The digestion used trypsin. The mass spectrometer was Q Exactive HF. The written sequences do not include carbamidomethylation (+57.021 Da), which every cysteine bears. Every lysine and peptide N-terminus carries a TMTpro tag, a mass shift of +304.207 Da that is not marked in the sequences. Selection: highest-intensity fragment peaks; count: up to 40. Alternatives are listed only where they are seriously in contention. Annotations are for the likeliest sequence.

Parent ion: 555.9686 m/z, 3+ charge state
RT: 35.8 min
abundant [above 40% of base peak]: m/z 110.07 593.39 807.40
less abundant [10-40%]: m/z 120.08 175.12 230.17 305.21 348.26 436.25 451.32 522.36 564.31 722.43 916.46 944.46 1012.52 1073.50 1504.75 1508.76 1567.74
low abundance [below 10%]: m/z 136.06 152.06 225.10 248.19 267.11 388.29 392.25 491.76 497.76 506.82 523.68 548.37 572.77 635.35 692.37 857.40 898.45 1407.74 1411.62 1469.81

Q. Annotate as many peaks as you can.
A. y1 +K (451.32) | y2 +A (522.36) | y3 +A (593.39) | y4 +E (722.43) | b1 +M (436.25) | b2 +Q (564.31) | b3 +A (635.35) | b4 +G (692.37) | b5 +D (807.40) | b6 +H (944.46) | b7 +E (1073.50) | b8^2 +A (572.77) | a6 (916.46) | internal HE (267.11) | immonium H (110.07) | intact tag (305.21)

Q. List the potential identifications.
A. MQAGDHEAAK 99%

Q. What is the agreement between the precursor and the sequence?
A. m/z (calc) = 555.9673; error = +2.3 ppm.

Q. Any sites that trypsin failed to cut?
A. None.

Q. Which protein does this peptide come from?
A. Calcium/calmodulin-dependent protein kinase type IV (Camk4, P13234), residues 372 to 381.

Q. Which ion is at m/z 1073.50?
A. m/z 1073.50 = b7; the first 7 residues (MQAGDHE), charge 1+.